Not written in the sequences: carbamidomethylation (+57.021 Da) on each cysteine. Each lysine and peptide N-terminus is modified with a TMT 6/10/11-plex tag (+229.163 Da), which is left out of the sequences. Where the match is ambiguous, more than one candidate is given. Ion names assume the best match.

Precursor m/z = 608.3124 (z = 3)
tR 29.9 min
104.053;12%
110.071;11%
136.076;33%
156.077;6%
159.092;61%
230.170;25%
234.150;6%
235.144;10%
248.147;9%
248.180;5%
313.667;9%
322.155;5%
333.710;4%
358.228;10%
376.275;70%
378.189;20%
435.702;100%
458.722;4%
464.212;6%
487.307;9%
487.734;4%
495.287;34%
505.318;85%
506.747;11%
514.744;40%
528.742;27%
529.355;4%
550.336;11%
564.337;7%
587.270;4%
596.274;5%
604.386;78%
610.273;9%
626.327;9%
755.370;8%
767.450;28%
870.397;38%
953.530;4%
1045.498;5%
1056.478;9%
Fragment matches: 376.275 is y1 +K, 505.318 is y2 +E, 604.386 is y3 +V, 767.450 is y4 +Y, 953.530 is y5 +W, 358.228 is b1 +Q, 495.287 is b2 +H, 248.147 is b2++, 626.327 is b3 +M, 313.667 is b3++, 755.370 is b4 +E, 378.189 is b4++, 870.397 is b5 +D, 435.702 is b5++, 1056.478 is b6 +W, 528.742 is b6++, 610.273 is b7++ +Y, 487.307 is y2-H2O, 104.053 is M immonium, 110.071 is H immonium, 136.076 is Y immonium, 159.092 is W immonium, 230.170 is intact tag
Best match: QHMEDWYVEK
Conf.: confident, 99%
Lower-ranked matches: none in contention
Elemental formula: C77[13C]8H125N17[15N]2O23S
Monoisotopic mass: 1821.9126 Da
Share of listed intensity explained: 83%
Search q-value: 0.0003

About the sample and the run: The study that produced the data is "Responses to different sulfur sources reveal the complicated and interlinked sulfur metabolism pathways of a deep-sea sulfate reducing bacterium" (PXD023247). Origin (species): Oceanidesulfovibrio marinus. Sample conditions: run type: fraction series; strain: CS1; material: cells. Proteolytic enzyme: trypsin. The measurements used Q Exactive Plus as the mass spectrometer and HCD for fragmentation.